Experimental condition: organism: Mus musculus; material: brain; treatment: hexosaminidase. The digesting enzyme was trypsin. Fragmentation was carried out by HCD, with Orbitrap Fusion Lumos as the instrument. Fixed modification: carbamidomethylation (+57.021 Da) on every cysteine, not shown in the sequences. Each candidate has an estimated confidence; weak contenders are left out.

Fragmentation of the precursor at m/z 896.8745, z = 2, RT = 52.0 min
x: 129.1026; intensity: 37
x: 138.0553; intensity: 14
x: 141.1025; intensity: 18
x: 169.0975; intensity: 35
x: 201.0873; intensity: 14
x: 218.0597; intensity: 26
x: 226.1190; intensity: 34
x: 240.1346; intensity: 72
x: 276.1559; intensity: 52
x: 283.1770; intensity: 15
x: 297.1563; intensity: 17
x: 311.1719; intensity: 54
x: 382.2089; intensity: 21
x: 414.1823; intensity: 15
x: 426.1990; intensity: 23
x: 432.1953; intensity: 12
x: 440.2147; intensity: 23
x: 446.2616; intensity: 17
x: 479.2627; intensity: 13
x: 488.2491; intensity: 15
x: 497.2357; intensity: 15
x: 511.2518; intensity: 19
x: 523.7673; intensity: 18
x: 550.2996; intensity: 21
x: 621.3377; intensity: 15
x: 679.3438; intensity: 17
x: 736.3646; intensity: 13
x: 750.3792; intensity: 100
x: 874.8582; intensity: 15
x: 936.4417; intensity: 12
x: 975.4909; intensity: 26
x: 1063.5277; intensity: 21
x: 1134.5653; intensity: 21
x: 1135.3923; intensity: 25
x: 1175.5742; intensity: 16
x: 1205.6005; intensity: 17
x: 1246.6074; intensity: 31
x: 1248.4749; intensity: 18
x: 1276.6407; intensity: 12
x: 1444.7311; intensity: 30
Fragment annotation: 1135.39 y(11), 1248.47 y(12), 218.06 b(2), 432.20 b(4), 129.10 y(1)-H2O, 414.18 b(4)-H2O
Peptide: GCITIIGGGDTATCCAK plus a calcium ion in place of two protons (+37.947 Da), site not determined
Confidence: 40%
Lower-ranked matches: something unlisted, probability 60%
Observed mass: 1791.734 Da